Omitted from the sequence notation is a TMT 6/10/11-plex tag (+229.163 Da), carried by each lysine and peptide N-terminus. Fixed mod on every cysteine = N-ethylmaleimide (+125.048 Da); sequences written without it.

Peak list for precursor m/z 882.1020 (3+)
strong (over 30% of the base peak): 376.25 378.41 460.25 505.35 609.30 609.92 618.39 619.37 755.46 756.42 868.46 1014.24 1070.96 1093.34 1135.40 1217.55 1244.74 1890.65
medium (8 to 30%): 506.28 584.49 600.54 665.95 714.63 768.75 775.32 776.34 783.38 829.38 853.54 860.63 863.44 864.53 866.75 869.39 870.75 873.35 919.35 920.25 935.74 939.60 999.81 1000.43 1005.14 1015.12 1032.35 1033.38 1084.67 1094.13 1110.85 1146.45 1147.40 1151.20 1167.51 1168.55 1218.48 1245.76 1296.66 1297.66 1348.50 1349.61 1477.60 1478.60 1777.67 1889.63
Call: DDWESGLNAMECALHLEK
Confidence: confident, 99%
PTMs: only the fixed ones
Molecular formula: C109[13C]8H180N26[15N]2O37S2
Mass error: +4.8 ppm
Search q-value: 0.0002
Protein match: Ferritin heavy chain (Fth1, P09528)
Taxon: Mus musculus
Measured neutral mass: 2643.284 Da
Order not fixed by the main ion series: D1-D2, S5-G6
Fragment assignments: 376.25 = y1, 378.41 = y4 2+, 460.25 = b2, 505.35 = y2, 506.28 = y2 M+1, 584.49 = y7 2+, 609.30 = b9 2+, 618.39 = y3, 619.37 = y3 M+1, 665.95 = b10-H2O 2+, 714.63 = y9 2+, 755.46 = y4, 756.42 = y4 M+1, 775.32 = b4, 776.34 = b4 M+1, 853.54 = b12 2+, 863.44 = y12 2+, 868.46 = y5, 869.39 = y5 M+1, 919.35 = b6, 920.25 = b6 M+1, 935.74 = y14 2+, 939.60 = y6, 1000.43 = y15 2+, 1005.14 = b15-H2O 2+, 1014.24 = b15 2+, 1032.35 = b7, 1033.38 = b7 M+1, 1070.96 = b16 2+, 1093.34 = y16 2+, 1135.40 = b17 2+, 1146.45 = b8, 1147.40 = b8 M+1, 1167.51 = y7, 1217.55 = b9, 1218.48 = b9 M+1, 1296.66 = y8, 1297.66 = y8 M+1, 1348.50 = b10, 1349.61 = b10 M+1, 1477.60 = b11, 1478.60 = b11 M+1

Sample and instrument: Biological source: Mus musculus. The proteins had been digested by trypsin. Fragmentation was carried out by CID, with LTQ Orbitrap Velos as the instrument. MS2 resolution: low (0.5 m/z tolerance).